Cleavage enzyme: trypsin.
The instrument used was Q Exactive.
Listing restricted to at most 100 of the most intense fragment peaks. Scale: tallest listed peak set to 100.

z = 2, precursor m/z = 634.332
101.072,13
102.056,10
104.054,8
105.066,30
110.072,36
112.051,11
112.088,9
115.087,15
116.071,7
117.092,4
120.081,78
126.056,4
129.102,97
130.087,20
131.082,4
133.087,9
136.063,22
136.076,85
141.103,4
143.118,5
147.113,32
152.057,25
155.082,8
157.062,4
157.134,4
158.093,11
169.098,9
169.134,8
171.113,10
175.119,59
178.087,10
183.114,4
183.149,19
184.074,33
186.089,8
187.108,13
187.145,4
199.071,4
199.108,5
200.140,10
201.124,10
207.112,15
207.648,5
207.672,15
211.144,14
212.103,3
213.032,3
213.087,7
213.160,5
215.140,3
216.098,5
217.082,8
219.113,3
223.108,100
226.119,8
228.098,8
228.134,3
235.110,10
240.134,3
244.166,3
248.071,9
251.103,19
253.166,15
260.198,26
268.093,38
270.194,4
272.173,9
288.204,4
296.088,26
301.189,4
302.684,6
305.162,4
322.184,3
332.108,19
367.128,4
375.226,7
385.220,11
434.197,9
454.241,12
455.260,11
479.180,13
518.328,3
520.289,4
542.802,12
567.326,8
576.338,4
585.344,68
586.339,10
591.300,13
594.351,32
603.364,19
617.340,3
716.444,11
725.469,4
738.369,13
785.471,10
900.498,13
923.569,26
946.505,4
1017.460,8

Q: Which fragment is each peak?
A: y1 +R 175.119, y2 +F 322.184, y5 +PLA 603.364, y6 +L 716.444, b2 +LR 270.194, b3 +D 385.220, y1-NH3 158.093, y2-NH3 305.162, y5-NH3 586.339, y7-H3PO4 785.471, y8-H3PO4 900.498, b2-NH3 253.166, b4-H3PO4 454.241, b5-H3PO4 567.326, precursor-H3PO4++ 585.344, imm. R-NH3 112.088, imm. F 120.081

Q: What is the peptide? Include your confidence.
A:
#1 LRDS[+79.9663]LPLAFR: 99%

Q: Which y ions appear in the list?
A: y1, y2, y5 and y6.